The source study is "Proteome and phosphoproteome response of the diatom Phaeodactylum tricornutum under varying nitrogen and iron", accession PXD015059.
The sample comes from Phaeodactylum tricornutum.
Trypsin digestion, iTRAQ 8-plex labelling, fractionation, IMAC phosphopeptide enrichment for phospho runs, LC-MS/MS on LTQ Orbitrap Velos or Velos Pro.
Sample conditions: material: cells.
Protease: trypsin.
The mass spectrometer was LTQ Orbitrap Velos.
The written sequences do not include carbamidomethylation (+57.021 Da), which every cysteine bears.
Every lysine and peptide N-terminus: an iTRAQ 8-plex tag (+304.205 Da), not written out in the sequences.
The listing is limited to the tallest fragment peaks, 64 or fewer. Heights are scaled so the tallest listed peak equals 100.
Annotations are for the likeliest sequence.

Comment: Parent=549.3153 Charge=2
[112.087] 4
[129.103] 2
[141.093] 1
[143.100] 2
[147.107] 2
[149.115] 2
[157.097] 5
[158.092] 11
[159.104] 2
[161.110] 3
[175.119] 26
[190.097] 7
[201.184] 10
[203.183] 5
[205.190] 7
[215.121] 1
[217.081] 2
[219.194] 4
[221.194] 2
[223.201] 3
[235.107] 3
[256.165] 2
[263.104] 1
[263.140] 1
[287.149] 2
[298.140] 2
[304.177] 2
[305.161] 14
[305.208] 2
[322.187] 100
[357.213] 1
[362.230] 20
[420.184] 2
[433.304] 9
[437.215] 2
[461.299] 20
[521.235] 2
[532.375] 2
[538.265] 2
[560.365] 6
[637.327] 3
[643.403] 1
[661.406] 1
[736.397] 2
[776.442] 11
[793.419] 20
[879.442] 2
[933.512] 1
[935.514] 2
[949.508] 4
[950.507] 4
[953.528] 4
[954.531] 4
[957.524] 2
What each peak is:
175.119 y1 +R
322.187 y2 +F
437.215 y3 +D
538.265 y4 +T
637.327 y5 +V
736.397 y6 +V
362.230 b1 +G
461.299 b2 +V
560.365 b3 +V
661.406 b4 +T
776.442 b5 +D
158.092 y1-NH3
304.177 y2-H2O
305.161 y2-NH3
420.184 y3-NH3
521.235 y4-NH3
643.403 b4-H2O
433.304 a2
532.375 a3
217.081 int. TD
235.107 int. DF-CO
263.104 int. DF
112.087 imm R-NH3
Top hit: GVVTDFR
Confidence: very high
Modified residues: only the fixed ones | Chemical formula: C42[13C]7H80N13[15N]O14 | Matched intensity: 69% | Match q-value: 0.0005 | Source protein: Aminoacyl-transfer RNA synthetases class-II family profile domain-containing protein (PHATRDRAFT_44902, B7FW24) | Order not shown by the fragments: none